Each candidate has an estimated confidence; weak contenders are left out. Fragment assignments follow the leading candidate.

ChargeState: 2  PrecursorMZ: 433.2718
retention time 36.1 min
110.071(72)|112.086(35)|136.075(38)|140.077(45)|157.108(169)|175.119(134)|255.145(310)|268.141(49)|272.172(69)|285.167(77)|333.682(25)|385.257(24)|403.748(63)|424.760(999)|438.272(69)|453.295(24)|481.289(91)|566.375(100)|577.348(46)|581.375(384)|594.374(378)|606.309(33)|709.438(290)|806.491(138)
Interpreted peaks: 175.119 y1 +R; 272.172 y2 +P; 385.257 y3 +L; 581.375 y5 +PV; 709.438 y6 +Q; 285.167 b2 +RQ; 481.289 b4 +PV; 594.374 b5 +L; 157.108 y1-H2O; 255.145 y2-NH3; 268.141 b2-NH3; 577.348 b5-NH3; 453.295 a4; 566.375 a5; 424.760 p-NH3++; 438.272 int. QPVL; 112.086 imm(R-NH3)
Rank 1: RQPVLPR, 98%
Modified residues: none; Monoisotopic mass: 864.5294 Da; Cleavages seen: 5 of 6; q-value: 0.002; Order taken from the database: P3-V4

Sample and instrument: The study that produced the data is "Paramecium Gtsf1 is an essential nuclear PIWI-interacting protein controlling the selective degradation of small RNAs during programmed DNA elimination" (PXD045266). The sample originates from Paramecium triaurelia. Protease: trypsin. The mass spectrometer was LTQ Orbitrap Elite.